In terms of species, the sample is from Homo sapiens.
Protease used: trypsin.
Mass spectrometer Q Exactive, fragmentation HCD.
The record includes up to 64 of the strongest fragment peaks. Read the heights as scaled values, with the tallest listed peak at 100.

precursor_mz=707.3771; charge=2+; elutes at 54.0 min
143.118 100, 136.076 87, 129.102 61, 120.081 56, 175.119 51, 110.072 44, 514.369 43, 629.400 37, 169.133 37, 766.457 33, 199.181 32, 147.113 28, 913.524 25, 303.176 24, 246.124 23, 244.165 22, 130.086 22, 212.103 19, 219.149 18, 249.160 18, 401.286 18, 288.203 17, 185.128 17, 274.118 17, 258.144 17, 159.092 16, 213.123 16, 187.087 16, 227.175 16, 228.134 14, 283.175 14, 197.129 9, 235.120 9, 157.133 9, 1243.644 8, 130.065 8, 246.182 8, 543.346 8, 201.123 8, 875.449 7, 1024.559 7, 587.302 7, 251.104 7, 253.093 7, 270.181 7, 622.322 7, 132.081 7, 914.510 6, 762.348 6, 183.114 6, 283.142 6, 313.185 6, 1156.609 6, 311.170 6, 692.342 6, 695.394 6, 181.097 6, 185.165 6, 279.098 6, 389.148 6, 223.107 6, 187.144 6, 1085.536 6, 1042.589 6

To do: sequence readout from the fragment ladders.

The 2+ precursor ion, m/z 707.3771, has neutral mass 1412.740 Da.

y-ion series, C-terminus onward, starting at 19.018 (water plus a proton):
y1 175.119: +156.101 = R
y2 288.203: +113.084 = L/I
y3 401.286: +113.083 = L/I
y4 514.369: +113.083 = L/I
y5 629.400: +115.031 = D
y6 766.457: +137.057 = H
y7 913.524: +147.067 = F
y9 1156.609: +243.085 = tentatively D + Q, or E + N, or G + W, order unknown
y10 1243.644: +87.035 = S
MH+ minus the last y ion: 170.10 = L/I with the terminal +57.02

Partial sequence: [Carbamidomethyl]-LS{243.085}FHDLLLR. L is written for L/I.

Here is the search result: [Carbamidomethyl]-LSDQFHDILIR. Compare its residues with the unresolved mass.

- DQ: calculated 243.086, observed 243.085
The whole peptide comes to 1412.741 Da, against 1412.740 measured.

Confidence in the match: good
Identified fragments:
a1: 143.118
imm F: 120.081
y1: 175.119
imm H: 110.072
y4: 514.369
y5: 629.400
y6: 766.457
y7: 913.524
y3: 401.286
y2: 288.203
b2: 258.144
y10: 1243.644
y8-17: 1024.559
y10^2: 622.322
y9: 1156.609